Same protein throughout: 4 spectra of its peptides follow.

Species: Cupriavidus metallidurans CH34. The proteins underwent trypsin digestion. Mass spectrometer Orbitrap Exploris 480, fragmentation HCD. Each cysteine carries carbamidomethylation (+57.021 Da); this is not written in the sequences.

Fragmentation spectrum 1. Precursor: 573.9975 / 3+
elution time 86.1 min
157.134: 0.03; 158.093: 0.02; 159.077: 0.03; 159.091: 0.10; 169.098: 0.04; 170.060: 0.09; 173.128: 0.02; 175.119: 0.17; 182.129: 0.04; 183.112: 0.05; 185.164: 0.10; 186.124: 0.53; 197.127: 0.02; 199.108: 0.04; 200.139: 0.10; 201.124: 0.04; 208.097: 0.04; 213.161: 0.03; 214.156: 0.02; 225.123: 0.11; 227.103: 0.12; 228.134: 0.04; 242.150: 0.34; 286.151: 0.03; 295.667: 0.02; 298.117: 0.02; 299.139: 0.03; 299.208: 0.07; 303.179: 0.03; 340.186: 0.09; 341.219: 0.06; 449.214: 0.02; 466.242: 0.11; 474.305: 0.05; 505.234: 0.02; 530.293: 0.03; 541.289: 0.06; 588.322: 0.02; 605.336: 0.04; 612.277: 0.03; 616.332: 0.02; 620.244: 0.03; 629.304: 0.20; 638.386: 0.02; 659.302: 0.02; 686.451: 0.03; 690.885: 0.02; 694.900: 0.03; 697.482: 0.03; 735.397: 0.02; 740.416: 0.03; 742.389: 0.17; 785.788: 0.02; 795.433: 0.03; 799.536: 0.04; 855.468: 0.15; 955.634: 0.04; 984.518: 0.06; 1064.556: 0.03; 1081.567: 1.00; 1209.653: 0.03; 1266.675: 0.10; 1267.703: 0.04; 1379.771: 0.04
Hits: {"IQVLGKPEILYYQR": 0.99}
Annotated peaks:
175.119: y(1)
303.179: y(2)
466.242: y(3)
629.304: y(4)
742.389: y(5)
855.468: y(6)
984.518: y(7)
1081.567: y(8)
541.289: y(8) 2+
1209.653: y(9)
605.336: y(9) 2+
1266.675: y(10)
1379.771: y(11)
242.150: b(2)
341.219: b(3)
158.093: y(1)-NH3
286.151: y(2)-NH3
449.214: y(3)-NH3
612.277: y(4)-NH3
795.433: y(13)-NH3 2+
225.123: b(2)-NH3
214.156: a(2)
185.164: internal-VL-CO
186.124: internal-GK
199.108: internal-PE-CO
200.139: internal-QV-CO
213.161: internal-VL
227.103: internal-PE
228.134: internal-QV
299.208: internal-LGK
340.186: internal-PEI
616.332: internal-PEILY

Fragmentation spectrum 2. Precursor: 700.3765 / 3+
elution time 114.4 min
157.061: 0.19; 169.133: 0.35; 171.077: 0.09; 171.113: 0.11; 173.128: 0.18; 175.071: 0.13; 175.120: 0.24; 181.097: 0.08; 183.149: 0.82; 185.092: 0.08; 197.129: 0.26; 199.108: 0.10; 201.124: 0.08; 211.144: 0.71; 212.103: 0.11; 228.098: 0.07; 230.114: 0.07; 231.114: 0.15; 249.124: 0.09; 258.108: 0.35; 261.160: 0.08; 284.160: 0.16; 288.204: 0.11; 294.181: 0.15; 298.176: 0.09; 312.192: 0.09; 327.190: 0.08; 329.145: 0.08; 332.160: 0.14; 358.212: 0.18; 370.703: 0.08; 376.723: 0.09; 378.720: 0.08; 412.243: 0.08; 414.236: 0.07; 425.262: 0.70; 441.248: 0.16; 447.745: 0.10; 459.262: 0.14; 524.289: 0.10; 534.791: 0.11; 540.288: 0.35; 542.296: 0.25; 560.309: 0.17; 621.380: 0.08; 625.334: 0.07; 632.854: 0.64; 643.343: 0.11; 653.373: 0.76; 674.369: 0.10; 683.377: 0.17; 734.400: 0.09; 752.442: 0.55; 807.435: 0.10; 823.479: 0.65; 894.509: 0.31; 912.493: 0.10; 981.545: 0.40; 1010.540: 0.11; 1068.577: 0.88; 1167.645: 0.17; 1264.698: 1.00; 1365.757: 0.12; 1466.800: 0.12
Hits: {"SSTPLFTTPVSSAAVIDHLR": 0.99}
Annotated peaks:
175.120: y(1)
288.204: y(2)
425.262: y(3)
540.288: y(4)
653.373: y(5)
327.190: y(5) 2+
752.442: y(6)
376.723: y(6) 2+
823.479: y(7)
412.243: y(7) 2+
894.509: y(8)
981.545: y(9)
1068.577: y(10)
534.791: y(10) 2+
1167.645: y(11)
1264.698: y(12)
632.854: y(12) 2+
1365.757: y(13)
683.377: y(13) 2+
1466.800: y(14)
807.435: y(15) 2+
912.493: y(17) 2+
175.071: b(2)
674.369: y(13)-H2O 2+
157.061: b(2)-H2O
258.108: b(3)-H2O
169.133: internal-PV-CO
171.113: internal-AV
181.097: internal-TP-H2O
183.149: internal-PL-CO
197.129: internal-PV
199.108: internal-TP
211.144: internal-PL
212.103: internal-SAA-H2O
230.114: internal-SAA
231.114: internal-FT-H2O
249.124: internal-FT
261.160: internal-LF
284.160: internal-PVS
294.181: internal-TPL-H2O
298.176: internal-TPV
312.192: internal-TPL
358.212: internal-PLF
459.262: internal-TPLF
560.309: internal-PLFTT

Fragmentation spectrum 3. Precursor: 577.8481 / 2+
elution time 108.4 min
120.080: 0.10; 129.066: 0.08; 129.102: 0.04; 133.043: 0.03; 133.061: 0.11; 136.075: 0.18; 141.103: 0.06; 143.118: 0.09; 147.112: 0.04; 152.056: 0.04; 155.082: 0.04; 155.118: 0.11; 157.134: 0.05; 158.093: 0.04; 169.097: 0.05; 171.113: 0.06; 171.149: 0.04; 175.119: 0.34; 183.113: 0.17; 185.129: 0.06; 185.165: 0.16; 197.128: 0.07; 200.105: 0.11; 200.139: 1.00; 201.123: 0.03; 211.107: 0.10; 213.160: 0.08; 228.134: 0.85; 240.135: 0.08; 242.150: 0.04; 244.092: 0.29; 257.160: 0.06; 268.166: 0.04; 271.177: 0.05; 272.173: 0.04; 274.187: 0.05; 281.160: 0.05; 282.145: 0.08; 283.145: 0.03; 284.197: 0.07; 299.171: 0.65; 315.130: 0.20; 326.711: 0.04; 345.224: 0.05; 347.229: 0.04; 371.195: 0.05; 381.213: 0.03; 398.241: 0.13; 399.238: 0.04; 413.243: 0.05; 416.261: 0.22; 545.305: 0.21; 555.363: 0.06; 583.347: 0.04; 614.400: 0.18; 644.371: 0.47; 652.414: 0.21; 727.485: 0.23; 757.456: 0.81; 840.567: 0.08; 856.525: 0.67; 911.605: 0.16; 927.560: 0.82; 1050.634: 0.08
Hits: {"NLAVLVEAAVR": 0.99}
Annotated peaks:
175.119: y(1)
274.187: y(2)
345.224: y(3)
416.261: y(4)
545.305: y(5)
644.371: y(6)
757.456: y(7)
856.525: y(8)
927.560: y(9)
228.134: b(2)
299.171: b(3)
398.241: b(4)
158.093: y(1)-NH3
257.160: y(2)-NH3
399.238: y(4)-NH3
211.107: b(2)-NH3
281.160: b(3)-H2O
282.145: b(3)-NH3
381.213: b(4)-NH3
200.139: a(2)
271.177: a(3)
143.118: internal-AV-CO
157.134: internal-LA-CO
171.113: internal-AV
185.129: internal-LA
185.165: internal-VL-CO
213.160: internal-VL
242.150: internal-AAV
284.197: internal-LAV
371.195: internal-VEAA

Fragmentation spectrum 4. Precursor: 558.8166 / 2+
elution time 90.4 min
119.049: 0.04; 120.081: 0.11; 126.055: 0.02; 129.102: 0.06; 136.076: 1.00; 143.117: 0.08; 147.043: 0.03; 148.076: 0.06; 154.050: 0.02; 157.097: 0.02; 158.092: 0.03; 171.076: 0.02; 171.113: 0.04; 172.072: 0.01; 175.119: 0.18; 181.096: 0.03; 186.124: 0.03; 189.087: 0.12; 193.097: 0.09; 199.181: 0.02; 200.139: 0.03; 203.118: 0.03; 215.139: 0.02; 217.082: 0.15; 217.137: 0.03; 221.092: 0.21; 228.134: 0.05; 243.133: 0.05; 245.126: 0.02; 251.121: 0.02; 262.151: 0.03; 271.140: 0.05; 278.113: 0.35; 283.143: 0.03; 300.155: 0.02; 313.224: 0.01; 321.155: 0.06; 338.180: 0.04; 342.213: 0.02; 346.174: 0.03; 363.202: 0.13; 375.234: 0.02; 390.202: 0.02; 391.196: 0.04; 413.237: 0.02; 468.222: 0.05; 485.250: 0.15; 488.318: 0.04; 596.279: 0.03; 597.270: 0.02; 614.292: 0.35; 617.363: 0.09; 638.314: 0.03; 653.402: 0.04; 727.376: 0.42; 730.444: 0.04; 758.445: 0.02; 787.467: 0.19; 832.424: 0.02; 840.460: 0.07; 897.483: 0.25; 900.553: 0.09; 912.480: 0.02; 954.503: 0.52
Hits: {"SELGLELISR": 0.99}
Annotated peaks:
175.119: y(1)
262.151: y(2)
375.234: y(3)
488.318: y(4)
617.363: y(5)
730.444: y(6)
787.467: y(7)
900.553: y(8)
217.082: b(2)
158.092: y(1)-NH3
245.126: y(2)-NH3
189.087: a(2)
Further peaks fit a co-eluting peptide: YGGLIEFYR (2+, m/z 559.29): b(2) 221.092, b(3) 278.113, y(2) 338.180, b(4) 391.196, y(3) 485.250, y(4) 614.292, y(5) 727.376, y(6) 840.460, y(7) 897.483, y(8) 954.503

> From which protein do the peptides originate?
HPr kinase/phosphorylase (hprK, Q1LRP1).

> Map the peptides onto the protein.
IQVLGKPEILYYQR (60-73), SSTPLFTTPVSSAAVIDHLR (113-132), SELGLELISR (168-177), NLAVLVEAAVR (277-287).

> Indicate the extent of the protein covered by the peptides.
55 out of 323 residues (17%).